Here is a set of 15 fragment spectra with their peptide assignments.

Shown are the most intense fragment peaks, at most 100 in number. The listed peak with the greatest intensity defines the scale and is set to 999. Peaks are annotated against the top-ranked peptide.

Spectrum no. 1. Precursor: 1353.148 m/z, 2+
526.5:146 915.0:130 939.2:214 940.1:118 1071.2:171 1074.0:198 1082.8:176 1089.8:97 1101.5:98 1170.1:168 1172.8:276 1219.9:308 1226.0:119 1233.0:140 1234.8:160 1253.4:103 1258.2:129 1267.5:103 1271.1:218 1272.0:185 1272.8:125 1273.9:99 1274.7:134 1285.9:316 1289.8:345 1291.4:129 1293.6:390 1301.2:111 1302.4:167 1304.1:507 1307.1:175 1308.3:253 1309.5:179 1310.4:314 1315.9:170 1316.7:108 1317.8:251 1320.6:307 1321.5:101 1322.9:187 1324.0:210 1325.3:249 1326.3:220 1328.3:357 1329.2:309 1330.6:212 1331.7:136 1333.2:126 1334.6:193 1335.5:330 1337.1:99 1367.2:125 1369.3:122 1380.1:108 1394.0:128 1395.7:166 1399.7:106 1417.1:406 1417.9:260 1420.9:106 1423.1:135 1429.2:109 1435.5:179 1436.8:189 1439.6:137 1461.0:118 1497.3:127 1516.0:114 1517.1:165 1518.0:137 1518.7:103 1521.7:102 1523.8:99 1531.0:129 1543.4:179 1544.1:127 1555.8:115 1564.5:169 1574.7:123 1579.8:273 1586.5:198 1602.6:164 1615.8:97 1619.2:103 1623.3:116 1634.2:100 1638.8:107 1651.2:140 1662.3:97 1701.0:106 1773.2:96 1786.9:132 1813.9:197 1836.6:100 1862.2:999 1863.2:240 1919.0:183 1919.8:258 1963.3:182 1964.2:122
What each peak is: 526.5 = y5, 1172.8 = y10, 1285.9 = y11, 1417.1 = y12, 1579.8 = y13, 1862.2 = y16, 1963.3 = y17, 1082.8 = y19^2+, 1253.4 = y22^2+, 1317.8 = y23^2+, 1289.8 = b12, 1420.9 = b13, 1272.8 = b12-NH3, 1273.9 = b12-NH3 M+1, 1417.9 = y12 M+1, 1863.2 = y16 M+1, 1964.2 = y17 M+1
Rank 1: AEEIVSNTPNAYMLQQFENPANPK
Posterior probability: 90%
Next best: none in contention

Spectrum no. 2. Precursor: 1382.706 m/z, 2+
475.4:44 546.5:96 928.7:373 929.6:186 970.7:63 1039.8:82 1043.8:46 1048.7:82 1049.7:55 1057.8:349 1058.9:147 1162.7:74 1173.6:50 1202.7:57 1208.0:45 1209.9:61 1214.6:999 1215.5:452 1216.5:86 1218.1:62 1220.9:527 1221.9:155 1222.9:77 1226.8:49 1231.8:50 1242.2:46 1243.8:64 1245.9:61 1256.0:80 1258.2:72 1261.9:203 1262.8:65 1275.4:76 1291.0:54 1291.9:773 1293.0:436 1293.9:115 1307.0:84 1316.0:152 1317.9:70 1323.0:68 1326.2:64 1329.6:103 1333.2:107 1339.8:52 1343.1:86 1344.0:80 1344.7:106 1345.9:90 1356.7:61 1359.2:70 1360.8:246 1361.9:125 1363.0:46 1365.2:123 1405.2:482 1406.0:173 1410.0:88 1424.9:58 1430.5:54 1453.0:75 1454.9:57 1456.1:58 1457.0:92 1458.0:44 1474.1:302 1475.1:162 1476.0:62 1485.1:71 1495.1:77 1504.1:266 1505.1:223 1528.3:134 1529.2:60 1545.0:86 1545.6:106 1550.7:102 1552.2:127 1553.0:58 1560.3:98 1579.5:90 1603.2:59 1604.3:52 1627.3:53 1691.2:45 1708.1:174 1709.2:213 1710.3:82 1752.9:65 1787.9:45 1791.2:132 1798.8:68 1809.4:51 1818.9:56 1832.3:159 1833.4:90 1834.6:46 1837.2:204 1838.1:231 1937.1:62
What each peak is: 475.4 = y5, 546.5 = y6, 928.7 = y9, 1057.8 = y10, 1220.9 = y11, 1291.9 = y12, 1405.2 = y13, 1504.1 = y14, 1603.2 = y15, 1832.3 = y17, 1048.7 = b10, 1162.7 = b11, 1261.9 = b12, 1360.8 = b13, 1474.1 = b14, 1545.0 = b15, 1708.1 = b16, 1837.2 = b17, 1039.8 = y10-H2O, 1243.8 = b12-H2O, 1456.1 = b14-H2O, 1457.0 = b14-NH3, 1691.2 = b16-NH3, 929.6 = y9 M+1, 1049.7 = b10 M+1, 1058.9 = y10 M+1, 1221.9 = y11 M+1, 1262.8 = b12 M+1, 1293.0 = y12 M+1, 1361.9 = b13 M+1, 1458.0 = b14-NH3 M+1, 1475.1 = b14 M+1, 1505.1 = y14 M+1, 1604.3 = y15 M+1, 1709.2 = b16 M+1, 1833.4 = y17 M+1, 1838.1 = b17 M+1
Rank 1: AFAEAISGWDNVVIAYEPVWAIGTGK
Posterior probability: 90%
Next best: none in contention

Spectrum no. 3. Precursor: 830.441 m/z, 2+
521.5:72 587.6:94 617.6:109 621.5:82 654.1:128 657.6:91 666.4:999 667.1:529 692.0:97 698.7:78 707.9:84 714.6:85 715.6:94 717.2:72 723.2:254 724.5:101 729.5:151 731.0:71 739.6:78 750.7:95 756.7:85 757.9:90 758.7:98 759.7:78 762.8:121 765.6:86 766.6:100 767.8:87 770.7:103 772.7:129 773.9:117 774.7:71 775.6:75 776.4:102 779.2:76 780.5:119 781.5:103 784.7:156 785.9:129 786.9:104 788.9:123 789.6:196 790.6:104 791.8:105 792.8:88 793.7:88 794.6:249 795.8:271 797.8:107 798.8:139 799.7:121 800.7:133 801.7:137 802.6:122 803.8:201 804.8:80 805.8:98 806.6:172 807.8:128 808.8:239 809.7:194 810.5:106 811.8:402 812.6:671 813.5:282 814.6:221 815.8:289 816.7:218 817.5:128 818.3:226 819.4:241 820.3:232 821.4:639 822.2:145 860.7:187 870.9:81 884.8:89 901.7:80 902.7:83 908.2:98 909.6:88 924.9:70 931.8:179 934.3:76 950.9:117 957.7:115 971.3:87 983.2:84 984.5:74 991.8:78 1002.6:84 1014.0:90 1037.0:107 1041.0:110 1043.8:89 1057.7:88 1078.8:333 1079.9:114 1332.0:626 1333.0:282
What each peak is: 617.6 = y5, 789.6 = y7, 860.7 = y8, 931.8 = y9, 1078.8 = y10, 1332.0 = y13, 666.4 = y13^2+, 729.5 = b7, 800.7 = b8, 715.6 = y6-NH3, 821.4 = precursor-H2O^2+, 790.6 = y7 M+1, 1079.9 = y10 M+1, 1333.0 = y13 M+1
Rank 1: TNIPGVFAAGDVQDKK
Posterior probability: 90%
Next best: none in contention

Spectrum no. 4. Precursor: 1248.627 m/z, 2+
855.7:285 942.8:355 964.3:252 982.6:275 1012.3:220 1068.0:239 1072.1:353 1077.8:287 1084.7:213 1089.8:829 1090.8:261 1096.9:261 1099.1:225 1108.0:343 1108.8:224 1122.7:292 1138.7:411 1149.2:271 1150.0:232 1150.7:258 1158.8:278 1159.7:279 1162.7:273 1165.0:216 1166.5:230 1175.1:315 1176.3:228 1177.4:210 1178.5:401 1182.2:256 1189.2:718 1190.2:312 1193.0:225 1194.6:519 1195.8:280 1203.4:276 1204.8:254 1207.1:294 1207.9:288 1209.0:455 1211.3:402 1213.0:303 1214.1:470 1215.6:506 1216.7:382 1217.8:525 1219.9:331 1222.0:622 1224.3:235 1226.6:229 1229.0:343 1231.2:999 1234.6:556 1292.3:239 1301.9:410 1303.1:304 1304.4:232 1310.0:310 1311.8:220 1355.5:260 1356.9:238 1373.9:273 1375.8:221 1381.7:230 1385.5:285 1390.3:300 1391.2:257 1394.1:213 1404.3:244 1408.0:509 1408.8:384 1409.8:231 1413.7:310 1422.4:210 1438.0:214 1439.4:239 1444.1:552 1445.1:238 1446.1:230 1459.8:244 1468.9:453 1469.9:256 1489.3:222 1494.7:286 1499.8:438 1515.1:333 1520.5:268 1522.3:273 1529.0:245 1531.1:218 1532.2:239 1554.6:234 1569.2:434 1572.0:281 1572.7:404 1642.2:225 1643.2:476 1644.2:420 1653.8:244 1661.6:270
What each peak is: 855.7 = y7, 942.8 = y8, 1089.8 = y9, 1301.9 = y11, 1444.1 = y13, 1515.1 = y14, 1643.2 = y16, 982.6 = b12, 1408.0 = b17, 1642.2 = b19, 1090.8 = y9 M+1, 1408.8 = b17 M+1, 1445.1 = y13 M+1, 1644.2 = y16 M+1
Rank 1: GDIVANAAAAGAAAALVFSDPFDYAK
Posterior probability: 90%
Next best: none in contention

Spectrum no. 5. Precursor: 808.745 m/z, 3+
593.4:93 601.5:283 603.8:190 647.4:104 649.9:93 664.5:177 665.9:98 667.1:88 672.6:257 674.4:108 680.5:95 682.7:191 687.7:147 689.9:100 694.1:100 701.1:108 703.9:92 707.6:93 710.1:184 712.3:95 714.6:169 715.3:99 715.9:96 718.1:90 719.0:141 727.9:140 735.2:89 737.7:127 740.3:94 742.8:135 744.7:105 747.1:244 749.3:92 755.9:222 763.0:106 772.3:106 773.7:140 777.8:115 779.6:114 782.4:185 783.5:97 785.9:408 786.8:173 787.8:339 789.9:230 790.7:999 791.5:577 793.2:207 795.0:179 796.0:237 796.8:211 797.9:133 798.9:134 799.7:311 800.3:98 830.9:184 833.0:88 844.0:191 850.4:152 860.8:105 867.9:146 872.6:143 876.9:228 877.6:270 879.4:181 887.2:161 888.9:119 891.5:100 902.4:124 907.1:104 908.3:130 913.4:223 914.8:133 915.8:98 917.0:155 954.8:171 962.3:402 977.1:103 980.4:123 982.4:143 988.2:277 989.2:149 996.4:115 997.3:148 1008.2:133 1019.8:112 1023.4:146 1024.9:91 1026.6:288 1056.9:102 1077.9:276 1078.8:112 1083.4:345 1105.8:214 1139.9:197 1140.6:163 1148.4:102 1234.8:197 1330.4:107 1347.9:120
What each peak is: 601.5 = y5, 672.6 = y6, 785.9 = y7, 914.8 = y8, 1077.9 = y9, 1234.8 = b10, 1347.9 = b11, 962.3 = b16^2+, 1083.4 = b18^2+, 1139.9 = b19^2+, 1105.8 = b9 or y18^2+, 786.8 = y7 M+1, 915.8 = y8 M+1, 1078.8 = y9 M+1
Rank 1: ITYSSDYFQELYELAVELIK
Posterior probability: 90%
Next best: none in contention

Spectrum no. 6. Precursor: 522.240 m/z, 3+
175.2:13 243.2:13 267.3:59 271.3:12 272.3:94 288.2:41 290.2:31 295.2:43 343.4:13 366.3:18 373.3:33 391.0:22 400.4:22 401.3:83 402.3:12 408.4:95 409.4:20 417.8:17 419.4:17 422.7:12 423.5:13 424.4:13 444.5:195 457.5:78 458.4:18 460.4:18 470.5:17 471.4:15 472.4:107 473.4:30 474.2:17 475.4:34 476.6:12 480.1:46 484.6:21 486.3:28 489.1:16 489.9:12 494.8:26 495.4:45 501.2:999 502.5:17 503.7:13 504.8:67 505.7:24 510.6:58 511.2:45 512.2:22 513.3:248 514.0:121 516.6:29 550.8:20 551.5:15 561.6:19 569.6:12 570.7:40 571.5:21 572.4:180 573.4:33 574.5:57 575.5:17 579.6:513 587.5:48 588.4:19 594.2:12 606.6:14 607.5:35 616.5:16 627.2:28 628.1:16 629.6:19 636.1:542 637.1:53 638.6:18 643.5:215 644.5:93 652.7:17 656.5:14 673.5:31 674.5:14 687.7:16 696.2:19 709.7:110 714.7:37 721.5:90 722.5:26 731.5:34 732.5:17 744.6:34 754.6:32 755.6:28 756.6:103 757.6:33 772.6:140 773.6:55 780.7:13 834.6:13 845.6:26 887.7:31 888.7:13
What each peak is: 290.2 = y2, 721.5 = y6, 486.3 = y8^2+, 550.8 = y9^2+, 579.6 = y10^2+, 636.1 = y11^2+, 709.7 = y12^2+, 295.2 = b2, 272.3 = y2-H2O, 401.3 = y3-H2O, 402.3 = y3-H2O M+1, 722.5 = y6 M+1
Rank 1: M(+15.99)FIGEHINSTEDR
Posterior probability: 99%
Next best: none in contention

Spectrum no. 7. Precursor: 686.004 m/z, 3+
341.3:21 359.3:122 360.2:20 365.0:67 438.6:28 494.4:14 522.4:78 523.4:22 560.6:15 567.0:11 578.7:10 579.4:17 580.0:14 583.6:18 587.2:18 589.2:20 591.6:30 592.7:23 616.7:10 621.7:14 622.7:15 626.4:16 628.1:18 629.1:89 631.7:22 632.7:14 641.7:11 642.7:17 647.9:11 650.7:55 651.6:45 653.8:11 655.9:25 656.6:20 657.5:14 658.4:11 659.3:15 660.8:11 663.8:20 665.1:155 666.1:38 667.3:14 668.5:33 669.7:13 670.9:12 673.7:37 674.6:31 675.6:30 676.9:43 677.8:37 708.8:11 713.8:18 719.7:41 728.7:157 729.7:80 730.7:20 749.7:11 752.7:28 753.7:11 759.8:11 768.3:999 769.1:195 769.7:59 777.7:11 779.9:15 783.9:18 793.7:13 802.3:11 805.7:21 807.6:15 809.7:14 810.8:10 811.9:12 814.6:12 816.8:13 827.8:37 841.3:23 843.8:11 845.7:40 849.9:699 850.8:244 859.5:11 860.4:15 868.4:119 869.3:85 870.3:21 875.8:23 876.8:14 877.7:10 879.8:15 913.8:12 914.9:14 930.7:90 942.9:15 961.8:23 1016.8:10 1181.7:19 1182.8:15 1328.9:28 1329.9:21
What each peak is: 631.7 = y6, 728.7 = y7, 365.0 = y7^2+, 875.8 = y8, 438.6 = y8^2+, 719.7 = y14^2+, 768.3 = y15^2+, 849.9 = y16^2+, 629.1 = y17^3+, 359.3 = b3, 522.4 = b4, 665.1 = b12^2+, 805.7 = b15^2+, 341.3 = b3-H2O, 360.2 = b3 M+1, 523.4 = b4 M+1, 729.7 = y7 M+1, 876.8 = y8 M+1
Rank 1: DGWYPPGHGDVFPALVNSK
Posterior probability: 99%
Next best: none in contention

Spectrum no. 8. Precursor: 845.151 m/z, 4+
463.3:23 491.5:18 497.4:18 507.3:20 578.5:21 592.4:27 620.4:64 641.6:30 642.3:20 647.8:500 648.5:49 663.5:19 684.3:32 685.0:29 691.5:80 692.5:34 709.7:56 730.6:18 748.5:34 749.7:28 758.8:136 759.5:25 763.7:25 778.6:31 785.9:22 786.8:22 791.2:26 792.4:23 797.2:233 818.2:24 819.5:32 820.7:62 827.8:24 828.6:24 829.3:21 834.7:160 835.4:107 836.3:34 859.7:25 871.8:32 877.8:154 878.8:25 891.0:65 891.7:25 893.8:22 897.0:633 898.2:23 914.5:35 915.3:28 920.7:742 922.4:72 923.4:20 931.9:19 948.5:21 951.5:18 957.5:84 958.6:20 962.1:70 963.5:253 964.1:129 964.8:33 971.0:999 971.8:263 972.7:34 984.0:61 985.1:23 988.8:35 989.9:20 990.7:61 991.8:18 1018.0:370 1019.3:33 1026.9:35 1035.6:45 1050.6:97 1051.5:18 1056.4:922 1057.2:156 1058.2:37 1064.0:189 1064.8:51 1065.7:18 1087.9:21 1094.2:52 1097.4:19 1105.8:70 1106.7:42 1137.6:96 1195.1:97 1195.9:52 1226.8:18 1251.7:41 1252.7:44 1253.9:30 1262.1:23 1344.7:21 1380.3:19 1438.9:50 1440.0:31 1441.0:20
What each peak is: 893.8 = y15^2+, 971.0 = y17^2+, 647.8 = y17^3+, 1064.0 = y19^2+, 758.8 = y20^3+, 1195.1 = y21^2+, 963.5 = y26^3+, 620.4 = b5, 691.5 = b6, 748.5 = b7, 990.7 = b9, 1105.8 = b10, 1252.7 = b11, 1438.9 = b13, 957.5 = y26-H2O^3+, 834.7 = y7-NH3 or y22^3+, 877.8 = b8 or y23^3+, 692.5 = b6 M+1, 991.8 = b9 M+1, 1106.7 = b10 M+1, 1440.0 = b13 M+1
Rank 1: VLDYEAGEIDFGEPGTNGQHSFYQLIHQGR
Posterior probability: 99%
Next best: none in contention

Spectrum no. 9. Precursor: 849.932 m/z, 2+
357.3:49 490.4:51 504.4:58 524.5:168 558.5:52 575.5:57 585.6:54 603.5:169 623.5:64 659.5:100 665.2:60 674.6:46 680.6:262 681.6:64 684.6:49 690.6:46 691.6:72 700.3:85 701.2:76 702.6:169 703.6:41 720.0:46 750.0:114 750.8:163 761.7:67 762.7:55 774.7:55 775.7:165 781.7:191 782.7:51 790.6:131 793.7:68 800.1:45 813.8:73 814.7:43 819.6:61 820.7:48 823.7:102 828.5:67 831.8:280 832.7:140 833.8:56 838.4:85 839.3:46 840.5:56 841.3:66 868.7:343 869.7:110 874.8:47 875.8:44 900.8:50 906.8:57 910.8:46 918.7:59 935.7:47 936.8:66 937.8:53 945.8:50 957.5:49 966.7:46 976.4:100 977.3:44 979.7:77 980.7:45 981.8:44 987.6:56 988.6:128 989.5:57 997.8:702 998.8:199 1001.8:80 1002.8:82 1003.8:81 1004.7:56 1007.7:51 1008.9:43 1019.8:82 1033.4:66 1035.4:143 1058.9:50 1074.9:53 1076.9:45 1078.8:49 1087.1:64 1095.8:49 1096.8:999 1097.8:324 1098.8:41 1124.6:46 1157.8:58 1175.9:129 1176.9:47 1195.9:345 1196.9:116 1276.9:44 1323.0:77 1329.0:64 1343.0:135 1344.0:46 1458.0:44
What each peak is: 524.5 = y4, 623.5 = y5, 680.6 = y6, 781.7 = y7, 868.7 = y8, 997.8 = y9, 1096.8 = y10, 1195.9 = y11, 1343.0 = y12, 1458.0 = y13, 357.3 = b4, 504.4 = b5, 603.5 = b6, 702.6 = b7, 918.7 = b9, 1019.8 = b10, 1076.9 = b11, 1175.9 = b12, 1323.0 = b13, 979.7 = y9-H2O, 1078.8 = y10-H2O, 585.6 = b6-H2O, 684.6 = b7-H2O, 1001.8 = b10-H2O, 1058.9 = b11-H2O, 1157.8 = b12-H2O, 575.5 = a6, 674.6 = a7, 681.6 = y6 M+1, 703.6 = b7 M+1, 782.7 = y7 M+1, 869.7 = y8 M+1, 998.8 = y9 M+1, 1097.8 = y10 M+1, 1176.9 = b12 M+1, 1196.9 = y11 M+1, 1344.0 = y12 M+1
Rank 1: LGADFVVESTGVFTEK
Posterior probability: 99%
Next best: none in contention

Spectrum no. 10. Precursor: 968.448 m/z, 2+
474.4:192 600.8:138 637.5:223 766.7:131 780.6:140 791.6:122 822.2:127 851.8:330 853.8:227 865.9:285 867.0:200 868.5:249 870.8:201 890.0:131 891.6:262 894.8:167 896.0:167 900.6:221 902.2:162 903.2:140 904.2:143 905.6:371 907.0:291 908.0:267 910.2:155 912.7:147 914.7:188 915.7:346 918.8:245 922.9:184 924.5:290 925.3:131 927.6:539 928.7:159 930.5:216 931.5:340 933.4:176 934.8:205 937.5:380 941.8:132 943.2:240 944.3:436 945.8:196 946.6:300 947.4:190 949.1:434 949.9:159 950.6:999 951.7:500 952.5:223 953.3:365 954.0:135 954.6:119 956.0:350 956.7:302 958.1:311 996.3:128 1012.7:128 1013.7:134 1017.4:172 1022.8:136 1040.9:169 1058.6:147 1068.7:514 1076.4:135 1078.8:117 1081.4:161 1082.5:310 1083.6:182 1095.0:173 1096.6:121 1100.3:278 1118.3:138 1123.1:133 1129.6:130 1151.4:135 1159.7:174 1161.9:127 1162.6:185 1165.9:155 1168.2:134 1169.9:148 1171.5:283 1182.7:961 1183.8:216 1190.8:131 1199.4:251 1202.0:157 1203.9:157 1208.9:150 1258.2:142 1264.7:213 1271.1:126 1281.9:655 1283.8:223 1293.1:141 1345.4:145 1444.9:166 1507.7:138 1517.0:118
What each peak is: 791.6 = y7, 905.6 = y8, 1068.7 = y9, 1182.7 = y10, 1281.9 = y11, 1444.9 = y12, 474.4 = b5-H2O, 637.5 = b6-H2O, 1013.7 = b9-H2O, 868.5 = b8 or y15^2+, 1183.8 = y10 M+1
Rank 1: SLGYAYVNYNNTQDASR
Posterior probability: 90%
Next best: none in contention

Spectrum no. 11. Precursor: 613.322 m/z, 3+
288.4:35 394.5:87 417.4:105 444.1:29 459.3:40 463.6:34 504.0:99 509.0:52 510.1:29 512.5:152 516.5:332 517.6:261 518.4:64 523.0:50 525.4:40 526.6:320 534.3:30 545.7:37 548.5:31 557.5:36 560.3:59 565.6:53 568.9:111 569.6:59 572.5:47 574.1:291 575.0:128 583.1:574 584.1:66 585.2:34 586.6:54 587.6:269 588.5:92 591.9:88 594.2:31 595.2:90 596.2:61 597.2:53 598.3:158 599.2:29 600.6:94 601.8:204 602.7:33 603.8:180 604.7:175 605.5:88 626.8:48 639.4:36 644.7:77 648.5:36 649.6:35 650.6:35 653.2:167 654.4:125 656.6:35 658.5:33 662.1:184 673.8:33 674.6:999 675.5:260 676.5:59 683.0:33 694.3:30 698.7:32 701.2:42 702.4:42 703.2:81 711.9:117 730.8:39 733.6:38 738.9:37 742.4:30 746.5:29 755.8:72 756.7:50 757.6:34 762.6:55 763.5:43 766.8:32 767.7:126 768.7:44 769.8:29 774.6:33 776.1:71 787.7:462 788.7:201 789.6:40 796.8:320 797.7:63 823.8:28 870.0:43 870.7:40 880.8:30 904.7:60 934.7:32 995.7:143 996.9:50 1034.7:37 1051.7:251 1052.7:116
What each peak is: 288.4 = y2, 417.4 = y3, 516.5 = y4, 587.6 = y5, 674.6 = y6, 787.7 = y7, 394.5 = y7^2+, 934.7 = y8, 796.8 = y14^2+, 733.6 = b6, 1051.7 = b9, 526.6 = b9^2+, 583.1 = b10^2+, 662.1 = b12^2+, 574.1 = b10-H2O^2+, 653.2 = b12-H2O^2+, 588.5 = y5 M+1, 675.5 = y6 M+1, 788.7 = y7 M+1, 1052.7 = b9 M+1
Rank 1: VFDKDQNGFISAVELR
Posterior probability: 99%
Next best: none in contention

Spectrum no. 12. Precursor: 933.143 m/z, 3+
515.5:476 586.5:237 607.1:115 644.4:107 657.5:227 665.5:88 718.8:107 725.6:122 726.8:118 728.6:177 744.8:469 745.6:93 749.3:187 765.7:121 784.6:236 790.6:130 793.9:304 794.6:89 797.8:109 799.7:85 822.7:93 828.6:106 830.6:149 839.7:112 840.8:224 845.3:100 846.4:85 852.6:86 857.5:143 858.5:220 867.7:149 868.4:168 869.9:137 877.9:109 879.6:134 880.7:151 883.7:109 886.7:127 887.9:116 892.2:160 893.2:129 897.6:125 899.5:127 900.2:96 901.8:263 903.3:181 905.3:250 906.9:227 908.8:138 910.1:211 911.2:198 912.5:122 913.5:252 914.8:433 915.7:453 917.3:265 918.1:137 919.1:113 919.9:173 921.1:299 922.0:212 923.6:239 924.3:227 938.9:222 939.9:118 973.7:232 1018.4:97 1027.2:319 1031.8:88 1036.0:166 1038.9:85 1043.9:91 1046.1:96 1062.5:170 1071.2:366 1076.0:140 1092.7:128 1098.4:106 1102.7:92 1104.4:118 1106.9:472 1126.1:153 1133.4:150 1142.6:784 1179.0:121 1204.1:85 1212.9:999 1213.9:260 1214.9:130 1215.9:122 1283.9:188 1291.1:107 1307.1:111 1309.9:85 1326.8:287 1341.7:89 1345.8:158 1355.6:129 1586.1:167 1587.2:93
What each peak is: 515.5 = y5, 586.5 = y6, 657.5 = y7, 728.6 = y8, 886.7 = y10, 973.7 = y11, 1212.9 = y14, 607.1 = y14^2+, 1027.2 = y26^2+, 1076.0 = y27^2+, 877.9 = b21^2+, 1071.2 = b26^2+, 1106.9 = b27^2+, 749.3 = y18^2+ or b18-H2O^2+, 1213.9 = y14 M+1
Rank 1: DKFASVPSGGAGGAVAAAAPAASSAAAAPEAAK
Posterior probability: 90%
Next best: none in contention

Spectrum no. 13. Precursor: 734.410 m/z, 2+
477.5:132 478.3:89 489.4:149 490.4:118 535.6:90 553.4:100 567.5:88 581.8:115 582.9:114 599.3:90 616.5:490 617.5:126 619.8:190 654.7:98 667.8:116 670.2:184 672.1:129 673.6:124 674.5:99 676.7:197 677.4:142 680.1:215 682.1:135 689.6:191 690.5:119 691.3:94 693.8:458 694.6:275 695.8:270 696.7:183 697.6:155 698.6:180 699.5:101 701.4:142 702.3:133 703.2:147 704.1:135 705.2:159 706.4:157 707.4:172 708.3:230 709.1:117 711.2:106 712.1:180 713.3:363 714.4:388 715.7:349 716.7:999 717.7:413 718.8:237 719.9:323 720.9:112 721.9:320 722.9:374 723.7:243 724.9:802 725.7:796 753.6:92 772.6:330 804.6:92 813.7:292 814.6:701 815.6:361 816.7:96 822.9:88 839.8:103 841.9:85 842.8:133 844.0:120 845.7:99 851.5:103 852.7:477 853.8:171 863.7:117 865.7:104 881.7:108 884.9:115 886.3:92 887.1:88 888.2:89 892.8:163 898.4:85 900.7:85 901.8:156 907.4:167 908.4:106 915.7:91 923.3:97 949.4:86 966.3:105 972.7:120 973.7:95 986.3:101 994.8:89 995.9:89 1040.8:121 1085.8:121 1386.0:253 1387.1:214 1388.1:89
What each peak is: 616.5 = y6, 715.7 = y7, 772.6 = y8, 972.7 = y10, 1085.8 = y11, 567.5 = b6, 753.6 = b8, 852.7 = b9, 617.5 = y6 M+1, 853.8 = b9 M+1, 973.7 = y10 M+1
Rank 1: VVAIIAEGVPEGDAK
Posterior probability: 95%
Next best: none in contention

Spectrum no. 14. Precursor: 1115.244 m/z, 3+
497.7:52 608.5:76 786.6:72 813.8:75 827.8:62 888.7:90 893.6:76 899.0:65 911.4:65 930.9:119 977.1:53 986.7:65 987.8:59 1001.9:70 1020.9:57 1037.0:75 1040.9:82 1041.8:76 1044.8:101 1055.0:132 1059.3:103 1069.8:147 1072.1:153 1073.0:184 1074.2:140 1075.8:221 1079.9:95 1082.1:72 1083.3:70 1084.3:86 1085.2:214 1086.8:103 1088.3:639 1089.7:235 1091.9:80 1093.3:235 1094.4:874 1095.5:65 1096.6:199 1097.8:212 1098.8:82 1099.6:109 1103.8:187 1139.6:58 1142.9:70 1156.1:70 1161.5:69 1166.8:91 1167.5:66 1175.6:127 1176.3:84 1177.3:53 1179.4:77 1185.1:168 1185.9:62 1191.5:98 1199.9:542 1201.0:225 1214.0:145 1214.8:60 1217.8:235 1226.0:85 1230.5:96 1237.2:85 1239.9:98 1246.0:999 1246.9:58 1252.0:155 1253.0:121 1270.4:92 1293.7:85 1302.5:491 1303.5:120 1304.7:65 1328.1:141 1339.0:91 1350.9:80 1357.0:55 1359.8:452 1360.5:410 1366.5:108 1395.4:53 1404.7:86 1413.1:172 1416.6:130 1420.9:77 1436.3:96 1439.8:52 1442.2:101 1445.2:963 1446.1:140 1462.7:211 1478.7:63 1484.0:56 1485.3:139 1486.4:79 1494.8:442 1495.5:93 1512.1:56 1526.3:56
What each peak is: 930.9 = y18^2+, 1059.3 = y21^2+, 1166.8 = y23^2+, 1246.0 = y25^2+, 1302.5 = y26^2+, 1359.8 = y27^2+, 1416.6 = y28^2+, 911.4 = b9, 1328.1 = b27^2+, 1439.8 = y14-H2O, 893.6 = b9-H2O, 1096.6 = b11-NH3
Rank 1: EKVVGIDLGTTNSAVAAMEGGKPTIITNSEGQR
Posterior probability: 90%
Next best: none in contention

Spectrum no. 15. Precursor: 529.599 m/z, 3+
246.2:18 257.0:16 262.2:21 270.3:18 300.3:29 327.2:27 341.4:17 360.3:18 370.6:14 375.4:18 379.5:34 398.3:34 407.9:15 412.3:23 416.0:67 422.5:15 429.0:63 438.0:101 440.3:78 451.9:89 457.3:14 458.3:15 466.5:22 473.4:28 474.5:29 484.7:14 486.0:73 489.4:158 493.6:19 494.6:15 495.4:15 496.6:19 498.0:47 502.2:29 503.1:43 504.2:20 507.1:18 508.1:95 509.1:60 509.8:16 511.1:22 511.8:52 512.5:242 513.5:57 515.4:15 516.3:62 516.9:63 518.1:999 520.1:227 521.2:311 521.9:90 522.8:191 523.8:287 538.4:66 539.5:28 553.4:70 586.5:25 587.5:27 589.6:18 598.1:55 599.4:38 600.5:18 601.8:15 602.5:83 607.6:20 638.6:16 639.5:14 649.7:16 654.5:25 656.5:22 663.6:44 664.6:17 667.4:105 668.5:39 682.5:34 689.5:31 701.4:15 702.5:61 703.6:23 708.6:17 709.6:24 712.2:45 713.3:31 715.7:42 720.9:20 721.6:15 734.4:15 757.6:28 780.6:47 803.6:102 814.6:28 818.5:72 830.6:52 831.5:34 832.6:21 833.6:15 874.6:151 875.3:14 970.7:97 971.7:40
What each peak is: 262.2 = y2, 667.4 = y5, 830.6 = y6, 416.0 = y6^2+, 466.5 = y7^2+, 398.3 = b3, 512.5 = b4, 599.4 = b5, 656.5 = b6, 757.6 = b7, 970.7 = y8-H2O, 451.9 = b8-H2O^2+, 523.8 = precursor-H2O^3+, 513.5 = b4 M+1, 600.5 = b5 M+1, 668.5 = y5 M+1, 831.5 = y6 M+1, 971.7 = y8-H2O M+1
Rank 1: RLQNSGTYEYLDK
Posterior probability: 99%
Next best: none in contention

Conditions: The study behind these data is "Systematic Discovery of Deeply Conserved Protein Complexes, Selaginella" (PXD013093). The sample was prepared from Selaginella moellendorffii. Enzymatic digestion was performed using trypsin. The mass spectrometer used for acquisition was Orbitrap Fusion Lumos. Fragment masses are of low resolution, good to about 0.5 m/z.